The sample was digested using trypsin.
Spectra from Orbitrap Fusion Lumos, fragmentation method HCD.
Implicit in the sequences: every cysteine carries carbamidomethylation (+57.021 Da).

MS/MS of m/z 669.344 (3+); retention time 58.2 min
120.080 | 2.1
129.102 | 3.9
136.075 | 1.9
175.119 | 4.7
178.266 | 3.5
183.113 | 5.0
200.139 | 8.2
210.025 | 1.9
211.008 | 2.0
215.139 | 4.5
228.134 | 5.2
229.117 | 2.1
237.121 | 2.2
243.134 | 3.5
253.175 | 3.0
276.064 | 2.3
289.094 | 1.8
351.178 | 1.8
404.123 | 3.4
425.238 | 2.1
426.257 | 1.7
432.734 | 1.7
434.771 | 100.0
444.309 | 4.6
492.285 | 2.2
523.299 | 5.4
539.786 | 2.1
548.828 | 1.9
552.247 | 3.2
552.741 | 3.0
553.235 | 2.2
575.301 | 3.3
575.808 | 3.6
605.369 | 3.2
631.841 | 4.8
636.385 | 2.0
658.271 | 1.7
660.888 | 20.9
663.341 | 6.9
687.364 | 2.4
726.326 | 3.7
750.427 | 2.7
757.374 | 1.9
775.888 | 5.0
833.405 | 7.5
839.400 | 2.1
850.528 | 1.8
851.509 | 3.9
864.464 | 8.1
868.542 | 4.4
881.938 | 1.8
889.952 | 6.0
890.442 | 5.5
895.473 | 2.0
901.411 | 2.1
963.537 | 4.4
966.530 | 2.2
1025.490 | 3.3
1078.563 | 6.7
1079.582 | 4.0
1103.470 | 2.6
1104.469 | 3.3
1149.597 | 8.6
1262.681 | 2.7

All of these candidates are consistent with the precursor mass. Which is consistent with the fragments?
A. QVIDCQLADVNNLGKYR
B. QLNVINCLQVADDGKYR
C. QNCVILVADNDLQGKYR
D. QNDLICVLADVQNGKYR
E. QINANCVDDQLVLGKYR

Selected: A, QVIDCQLADVNNLGKYR. Matched b and y fragment ions: 17 for A, 2 for B, 2 for C, 6 for D and 3 for E.

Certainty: very strong, 99%
Peak assignments: 175.12: y1 +R, 523.30: y4 +GKY, 636.39: y5 +L, 750.43: y6 +N, 864.46: y7 +N, 432.73: y7++, 963.54: y8 +V, 1078.56: y9 +D, 539.79: y9++, 1149.60: y10 +A, 575.30: y10++, 1262.68: y11 +L, 631.84: y11++, 775.89: y13++ +CQ, 833.41: y14++ +D, 889.95: y15++ +I, 228.13: b2 +QV, 687.36: y12-NH3++, 726.33: b6-H2O, 839.40: b7-H2O, 1025.49: b9-H2O, 200.14: a2, 663.34: p-H2O+++, 404.12: int DCQ, 136.08: Y immonium, 575.81: y10++ isotope